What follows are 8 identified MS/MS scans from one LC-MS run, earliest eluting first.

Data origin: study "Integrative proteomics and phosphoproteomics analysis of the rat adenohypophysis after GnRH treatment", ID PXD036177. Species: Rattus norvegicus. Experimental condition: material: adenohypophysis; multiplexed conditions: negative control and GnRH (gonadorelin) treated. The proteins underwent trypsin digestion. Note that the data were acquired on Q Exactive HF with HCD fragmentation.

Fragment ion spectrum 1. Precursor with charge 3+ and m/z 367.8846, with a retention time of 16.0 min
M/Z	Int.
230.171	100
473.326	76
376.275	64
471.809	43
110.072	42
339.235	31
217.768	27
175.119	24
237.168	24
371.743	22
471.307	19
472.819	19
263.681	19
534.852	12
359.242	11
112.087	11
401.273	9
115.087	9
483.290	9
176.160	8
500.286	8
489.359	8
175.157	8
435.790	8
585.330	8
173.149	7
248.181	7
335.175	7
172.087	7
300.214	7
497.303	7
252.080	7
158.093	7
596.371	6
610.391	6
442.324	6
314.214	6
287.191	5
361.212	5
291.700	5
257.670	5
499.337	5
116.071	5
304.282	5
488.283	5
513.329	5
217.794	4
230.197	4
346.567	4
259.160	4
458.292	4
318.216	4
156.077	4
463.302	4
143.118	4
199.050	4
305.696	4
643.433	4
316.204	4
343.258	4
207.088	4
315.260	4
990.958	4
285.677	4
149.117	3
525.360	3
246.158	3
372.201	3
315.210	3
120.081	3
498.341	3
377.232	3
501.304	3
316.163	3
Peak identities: 175.119 [y1 +R] | 246.158 [y2 +A] | 359.242 [y3 +I] | 488.283 [y4 +E] | 585.330 [y5 +P] | 361.212 [b1 +(+229.16)-M] | 259.160 [b2++ +R] | 372.201 [b4++ +PE] | 158.093 [y1-NH3] | 500.286 [b2-NH3] | 112.087 [Imm-R-NH3] | 230.171 [cleaved tag]
Plausible peptides: {"(+229.16)-MRPEIAR": "strong, 90%"}
Molecular formula: C44[13C]4H85N14[15N]O12S

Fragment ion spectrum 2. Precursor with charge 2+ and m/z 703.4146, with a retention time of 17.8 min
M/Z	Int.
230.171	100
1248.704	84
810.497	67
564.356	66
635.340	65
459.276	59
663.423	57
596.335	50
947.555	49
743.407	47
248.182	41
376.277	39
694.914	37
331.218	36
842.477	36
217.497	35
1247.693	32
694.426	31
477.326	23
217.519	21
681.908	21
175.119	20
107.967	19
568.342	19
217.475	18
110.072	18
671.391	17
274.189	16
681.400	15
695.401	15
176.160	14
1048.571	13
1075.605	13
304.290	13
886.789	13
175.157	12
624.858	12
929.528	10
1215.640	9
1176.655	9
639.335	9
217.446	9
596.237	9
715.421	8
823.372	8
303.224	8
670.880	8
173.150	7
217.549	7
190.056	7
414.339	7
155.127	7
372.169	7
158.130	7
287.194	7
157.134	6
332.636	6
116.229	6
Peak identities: 376.277 [y1 +K(+229.16)] | 477.326 [y2 +T] | 564.356 [y3 +S] | 663.423 [y4 +V] | 810.497 [y5 +F] | 947.555 [y6 +H] | 1075.605 [y7 +Q] | 331.218 [b1 +(+229.16)-T] | 459.276 [b2 +Q] | 596.335 [b3 +H] | 743.407 [b4 +F] | 842.477 [b5 +V] | 929.528 [y6-H2O] | 303.224 [a1] | 568.342 [a3] | 694.914 [parent-NH3++] | 110.072 [Imm-H] | 230.171 [cleaved tag]
Plausible peptides: {"(+229.16)-TQHFVSTK(+229.16)": "very strong, 99%"}
Molecular formula: C58[13C]8H106N14[15N]2O17

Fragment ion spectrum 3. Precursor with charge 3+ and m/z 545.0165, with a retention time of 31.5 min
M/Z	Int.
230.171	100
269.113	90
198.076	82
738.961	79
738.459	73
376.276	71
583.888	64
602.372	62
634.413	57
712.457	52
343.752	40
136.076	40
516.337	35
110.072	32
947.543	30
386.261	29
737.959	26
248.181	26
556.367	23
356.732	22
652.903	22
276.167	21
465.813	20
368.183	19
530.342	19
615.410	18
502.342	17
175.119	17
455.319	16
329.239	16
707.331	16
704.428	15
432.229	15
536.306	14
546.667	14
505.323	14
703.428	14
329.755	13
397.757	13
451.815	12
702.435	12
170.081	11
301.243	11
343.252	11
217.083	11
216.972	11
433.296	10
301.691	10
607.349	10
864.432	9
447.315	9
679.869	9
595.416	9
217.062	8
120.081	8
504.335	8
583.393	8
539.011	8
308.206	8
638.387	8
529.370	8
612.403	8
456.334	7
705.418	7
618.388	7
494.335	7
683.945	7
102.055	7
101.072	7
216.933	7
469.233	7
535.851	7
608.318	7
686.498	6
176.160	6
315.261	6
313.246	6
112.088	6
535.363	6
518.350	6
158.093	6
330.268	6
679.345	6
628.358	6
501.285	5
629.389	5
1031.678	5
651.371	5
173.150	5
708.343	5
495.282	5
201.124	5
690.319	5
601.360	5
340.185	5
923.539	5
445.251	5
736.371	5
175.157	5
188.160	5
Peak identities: 376.276 [y1 +K(+229.16)] | 505.323 [y2 +E] | 602.372 [y3 +P] | 301.691 [y3++] | 947.543 [y6 +PFT] | 652.903 [y7++ +K(+229.16)] | 329.239 [b1 +(+229.16)-V] | 686.498 [b2 +K(+229.16)] | 343.752 [b2++] | 465.813 [b4++ +PF] | 516.337 [b5++ +T] | 629.389 [b7++ +PE] | 301.243 [a1] | 539.011 [parent-H2O+++] | 102.055 [Imm-E] | 120.081 [Imm-F] | 230.171 [cleaved tag]
Plausible peptides: {"(+229.16)-VK(+229.16)PFTPEK(+229.16)": "very strong, 99%"}
Molecular formula: C69[13C]12H132N13[15N]3O18

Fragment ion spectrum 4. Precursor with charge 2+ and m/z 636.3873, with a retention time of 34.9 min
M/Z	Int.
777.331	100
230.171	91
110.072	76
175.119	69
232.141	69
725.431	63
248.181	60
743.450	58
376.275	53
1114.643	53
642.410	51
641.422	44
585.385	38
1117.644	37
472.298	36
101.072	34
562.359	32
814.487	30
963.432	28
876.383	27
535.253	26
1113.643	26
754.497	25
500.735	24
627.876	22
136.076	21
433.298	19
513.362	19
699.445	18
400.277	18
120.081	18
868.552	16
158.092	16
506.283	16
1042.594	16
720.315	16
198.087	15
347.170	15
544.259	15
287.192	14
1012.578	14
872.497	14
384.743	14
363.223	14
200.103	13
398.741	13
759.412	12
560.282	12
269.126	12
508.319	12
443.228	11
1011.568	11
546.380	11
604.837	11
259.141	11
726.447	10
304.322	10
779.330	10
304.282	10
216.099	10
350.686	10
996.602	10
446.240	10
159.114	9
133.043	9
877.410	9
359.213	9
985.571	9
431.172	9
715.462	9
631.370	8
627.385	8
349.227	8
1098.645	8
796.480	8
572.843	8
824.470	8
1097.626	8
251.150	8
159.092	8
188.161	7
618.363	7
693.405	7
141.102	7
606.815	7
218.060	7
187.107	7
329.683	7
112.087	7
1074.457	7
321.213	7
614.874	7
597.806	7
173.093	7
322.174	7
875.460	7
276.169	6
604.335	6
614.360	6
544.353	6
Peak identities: 175.119 [y1 +R] | 276.169 [y2 +T] | 759.412 [y6] | 872.497 [y7 +L] | 985.571 [y8 +L] | 287.192 [b1 +(+229.16)-G] | 400.277 [b2 +L] | 513.362 [b3 +L] | 641.422 [b4 +Q] | 754.497 [b5 +L] | 868.552 [b6 +N] | 996.602 [b7 +Q] | 158.092 [y1-NH3] | 259.141 [y2-NH3] | 627.385 [parent-H2O++] | 627.876 [parent-NH3++] | 101.072 [Imm-Q] | 112.087 [Imm-R-NH3] | 230.171 [cleaved tag]
Plausible peptides: {"(+229.16)-GLLQLNQTR": "very strong, 99%"}
Molecular formula: C52[13C]4H99N16[15N]O16
Probably co-isolated: (+229.16)-EILGTAQSVGC(+57.02)NVDGR (3+), giving 232.141 [y2] | 347.170 [y3] | 472.298 [b2] | 560.282 [y5] | 585.385 [b3] | 720.315 [y6] | 743.450 [b5] | 777.331 [y7] | 814.487 [b6] | 963.432 [y9]

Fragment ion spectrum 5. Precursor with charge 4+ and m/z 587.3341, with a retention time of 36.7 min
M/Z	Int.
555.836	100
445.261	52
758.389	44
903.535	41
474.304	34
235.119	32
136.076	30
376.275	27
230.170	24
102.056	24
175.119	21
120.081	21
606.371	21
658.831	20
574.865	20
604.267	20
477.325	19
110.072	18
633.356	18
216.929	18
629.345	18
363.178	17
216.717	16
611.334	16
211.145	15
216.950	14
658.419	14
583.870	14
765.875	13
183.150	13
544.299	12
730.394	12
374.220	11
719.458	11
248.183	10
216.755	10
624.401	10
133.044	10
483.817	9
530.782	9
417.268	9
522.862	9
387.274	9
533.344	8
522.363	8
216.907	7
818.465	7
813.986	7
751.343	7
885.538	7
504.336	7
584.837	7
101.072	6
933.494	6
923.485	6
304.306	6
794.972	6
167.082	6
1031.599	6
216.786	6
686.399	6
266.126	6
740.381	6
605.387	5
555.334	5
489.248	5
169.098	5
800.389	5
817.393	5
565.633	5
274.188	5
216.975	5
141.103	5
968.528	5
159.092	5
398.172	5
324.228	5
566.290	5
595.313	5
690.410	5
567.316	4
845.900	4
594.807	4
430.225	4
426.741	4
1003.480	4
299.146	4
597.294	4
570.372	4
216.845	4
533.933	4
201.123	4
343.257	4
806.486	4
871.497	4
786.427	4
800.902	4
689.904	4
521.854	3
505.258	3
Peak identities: 376.275 [y1 +K(+229.16)] | 477.325 [y2 +T] | 606.371 [y3 +E] | 719.458 [y4 +L] | 806.486 [y5 +S] | 903.535 [y6 +P] | 1031.599 [y7 +Q] | 584.837 [y8++ +H] | 633.356 [y9++ +P] | 689.904 [y10++ +L] | 794.972 [y12++ +PL] | 374.220 [b2 +(+229.16)-SG] | 445.261 [b3 +A] | 629.345 [b5 +PS] | 758.389 [b6 +E] | 968.528 [b8 +PL] | 885.538 [y6-H2O] | 611.334 [b5-H2O] | 740.381 [b6-H2O] | 417.268 [a3] | 730.394 [a6] | 324.228 [int(PLL)] | 363.178 [int(PHQ)] | 686.399 [int(PLLPHQ)] | 101.072 [Imm-Q] | 102.056 [Imm-E] | 110.072 [Imm-H] | 230.170 [cleaved tag] | 690.410 [y10++ isotope]
Plausible peptides: {"(+229.16)-SGAPSEPLLPHQPSLETK(+229.16)": "very strong, 99%"}
Molecular formula: C99[13C]8H174N24[15N]2O32

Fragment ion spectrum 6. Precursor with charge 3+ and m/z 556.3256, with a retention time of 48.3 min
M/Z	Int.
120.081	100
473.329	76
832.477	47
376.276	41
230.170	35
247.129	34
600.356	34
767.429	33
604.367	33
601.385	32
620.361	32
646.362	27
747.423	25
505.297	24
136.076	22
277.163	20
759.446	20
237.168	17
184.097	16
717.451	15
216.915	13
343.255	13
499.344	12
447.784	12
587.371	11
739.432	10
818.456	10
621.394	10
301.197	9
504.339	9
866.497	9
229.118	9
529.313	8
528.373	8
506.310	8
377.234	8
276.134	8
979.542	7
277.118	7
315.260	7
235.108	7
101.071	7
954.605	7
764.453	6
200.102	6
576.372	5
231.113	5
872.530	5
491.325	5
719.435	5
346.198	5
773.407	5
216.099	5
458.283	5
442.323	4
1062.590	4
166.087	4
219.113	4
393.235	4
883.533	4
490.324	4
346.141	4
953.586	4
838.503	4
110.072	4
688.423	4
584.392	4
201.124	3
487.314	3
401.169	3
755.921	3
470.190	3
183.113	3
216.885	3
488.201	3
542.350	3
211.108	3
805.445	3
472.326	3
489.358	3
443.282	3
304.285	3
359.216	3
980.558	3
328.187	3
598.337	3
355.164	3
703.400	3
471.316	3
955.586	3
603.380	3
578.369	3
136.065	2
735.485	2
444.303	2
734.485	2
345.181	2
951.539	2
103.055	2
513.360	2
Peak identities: 376.276 [y1 +K(+229.16)] | 473.329 [y2 +P] | 237.168 [y2++] | 587.371 [y3 +N] | 688.423 [y4 +T] | 505.297 [b2 +(+229.16)-FQ] | 604.367 [b3 +V] | 717.451 [b4 +L] | 832.477 [b5 +D] | 979.542 [b6 +F] | 818.456 [y5-NH3] | 1062.590 [b7-H2O] | 576.372 [a3] | 328.187 [int(VLD)] | 101.071 [Imm-Q] | 120.081 [Imm-F] | 230.170 [cleaved tag]
Plausible peptides: {"(+229.16)-FQVLDFTNPK(+229.16)": "very strong, 99%"}
Molecular formula: C73[13C]8H125N15[15N]2O20

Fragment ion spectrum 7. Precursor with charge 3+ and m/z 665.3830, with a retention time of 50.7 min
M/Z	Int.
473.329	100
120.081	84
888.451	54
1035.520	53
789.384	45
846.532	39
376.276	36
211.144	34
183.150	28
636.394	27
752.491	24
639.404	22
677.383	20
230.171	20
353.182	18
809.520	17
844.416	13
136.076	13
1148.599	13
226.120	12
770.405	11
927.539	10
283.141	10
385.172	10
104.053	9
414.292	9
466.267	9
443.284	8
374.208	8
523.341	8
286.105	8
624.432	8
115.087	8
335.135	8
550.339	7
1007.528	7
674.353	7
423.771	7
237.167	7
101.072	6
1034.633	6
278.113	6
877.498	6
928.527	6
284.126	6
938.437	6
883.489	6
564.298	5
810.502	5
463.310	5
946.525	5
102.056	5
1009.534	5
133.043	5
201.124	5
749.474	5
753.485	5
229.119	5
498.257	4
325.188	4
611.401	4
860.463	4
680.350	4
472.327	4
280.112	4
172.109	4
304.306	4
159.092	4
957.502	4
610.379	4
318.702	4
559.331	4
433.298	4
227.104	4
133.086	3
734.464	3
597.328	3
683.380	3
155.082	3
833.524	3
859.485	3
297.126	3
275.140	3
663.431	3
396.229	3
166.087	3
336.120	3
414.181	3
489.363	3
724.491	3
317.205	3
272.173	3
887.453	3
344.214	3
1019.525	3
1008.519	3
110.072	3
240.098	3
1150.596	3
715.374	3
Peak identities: 376.276 [y1 +K(+229.16)] | 473.329 [y2 +P] | 237.167 [y2++] | 636.394 [y3 +Y] | 318.702 [y3++] | 749.474 [y4 +L] | 846.532 [y5 +P] | 423.771 [y5++] | 317.205 [b1 +(+229.16)-S] | 559.331 [b3 +IE] | 674.353 [b4 +D] | 789.384 [b5 +D] | 888.451 [b6 +V] | 1035.520 [b7 +F] | 1148.599 [b8 +I] | 860.463 [a6] | 1007.528 [a7] | 183.150 [int(IP-CO)] | 211.144 [int(IP)] | 374.208 [int(PLY)] | 102.056 [Imm-E] | 120.081 [Imm-F] | 136.076 [Imm-Y] | 230.171 [cleaved tag]
Plausible peptides: {"(+229.16)-SIEDDVFIPLYPK(+229.16)": "very strong, 99%"}
Molecular formula: C89[13C]8H150N16[15N]2O26

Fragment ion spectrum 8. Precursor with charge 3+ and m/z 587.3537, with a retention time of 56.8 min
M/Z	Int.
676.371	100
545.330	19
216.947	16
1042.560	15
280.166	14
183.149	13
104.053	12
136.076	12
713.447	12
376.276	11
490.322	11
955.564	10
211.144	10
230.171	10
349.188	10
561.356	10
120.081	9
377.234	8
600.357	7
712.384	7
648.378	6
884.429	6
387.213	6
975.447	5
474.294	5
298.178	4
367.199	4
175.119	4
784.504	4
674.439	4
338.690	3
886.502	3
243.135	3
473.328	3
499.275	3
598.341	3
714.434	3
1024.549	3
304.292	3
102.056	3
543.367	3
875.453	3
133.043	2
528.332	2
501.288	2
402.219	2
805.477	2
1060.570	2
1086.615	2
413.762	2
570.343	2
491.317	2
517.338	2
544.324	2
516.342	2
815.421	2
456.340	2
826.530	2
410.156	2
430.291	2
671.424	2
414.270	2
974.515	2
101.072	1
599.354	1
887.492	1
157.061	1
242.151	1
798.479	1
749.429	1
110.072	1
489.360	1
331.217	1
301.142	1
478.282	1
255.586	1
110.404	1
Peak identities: 376.276 [y1 +K(+229.16)] | 490.322 [y2 +N] | 561.356 [y3 +A] | 674.439 [y4 +L] | 805.477 [y5 +M] | 501.288 [b3 +(+229.16)-GVD] | 600.357 [b4 +V] | 713.447 [b5 +I] | 826.530 [b6 +I] | 955.564 [b7 +E] | 1086.615 [b8 +M] | 544.324 [y3-NH3] | 102.056 [Imm-E] | 104.053 [Imm-M] | 230.171 [cleaved tag]
Plausible peptides: {"(+229.16)-GVDVIIEMLANK(+229.16)": "very strong, 99%"}
Molecular formula: C73[13C]8H140N16[15N]2O22S